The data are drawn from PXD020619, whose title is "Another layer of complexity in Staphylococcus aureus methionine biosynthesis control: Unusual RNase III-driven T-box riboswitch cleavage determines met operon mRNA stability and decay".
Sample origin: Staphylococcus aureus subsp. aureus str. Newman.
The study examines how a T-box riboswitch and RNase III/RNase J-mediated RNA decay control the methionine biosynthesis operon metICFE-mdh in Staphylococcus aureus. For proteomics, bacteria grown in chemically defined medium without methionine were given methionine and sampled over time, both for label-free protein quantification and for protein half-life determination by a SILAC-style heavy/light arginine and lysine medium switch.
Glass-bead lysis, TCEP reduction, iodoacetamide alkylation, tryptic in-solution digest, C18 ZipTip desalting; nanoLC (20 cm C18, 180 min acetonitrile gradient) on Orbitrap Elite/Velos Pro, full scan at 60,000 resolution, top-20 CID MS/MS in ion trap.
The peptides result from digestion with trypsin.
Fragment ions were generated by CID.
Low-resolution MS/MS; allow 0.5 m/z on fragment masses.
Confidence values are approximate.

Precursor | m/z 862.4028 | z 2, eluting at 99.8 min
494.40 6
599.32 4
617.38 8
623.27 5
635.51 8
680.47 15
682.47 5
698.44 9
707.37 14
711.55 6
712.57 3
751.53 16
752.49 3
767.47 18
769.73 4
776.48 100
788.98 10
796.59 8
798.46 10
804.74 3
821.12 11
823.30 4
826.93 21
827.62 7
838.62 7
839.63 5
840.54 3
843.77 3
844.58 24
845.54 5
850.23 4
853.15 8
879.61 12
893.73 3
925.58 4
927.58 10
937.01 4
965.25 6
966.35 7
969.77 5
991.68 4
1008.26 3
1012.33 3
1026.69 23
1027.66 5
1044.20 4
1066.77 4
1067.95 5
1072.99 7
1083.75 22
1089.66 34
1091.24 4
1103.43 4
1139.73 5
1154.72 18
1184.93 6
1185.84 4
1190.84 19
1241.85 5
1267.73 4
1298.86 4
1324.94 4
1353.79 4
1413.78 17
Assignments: 494.40 -> y4 | 680.47 -> y6 | 751.53 -> y7 | 879.61 -> y8 | 1026.69 -> y9 | 1083.75 -> y10 | 1154.72 -> y11 | 1241.85 -> y12 | 1298.86 -> y13 | 1413.78 -> y14 | 707.37 -> y14(2+) | 788.98 -> y15(2+) | 698.44 -> b7 | 752.49 -> y7 iso1
Peptide matches:
1. FYN[+0.9840]GSAGFQAGEFTVK (98%)
Monoisotopic mass: 1722.7890 Da
Intensity explained: 28%
Backbone bonds with an ion: 11 of 15
Source protein: Uncharacterized protein (NWMN_0272, A0A0H3K6Q0)
Organism: Staphylococcus aureus
Observed mass: 1722.791 Da
Residues whose order the peaks leave open: G11-E12, F13-K16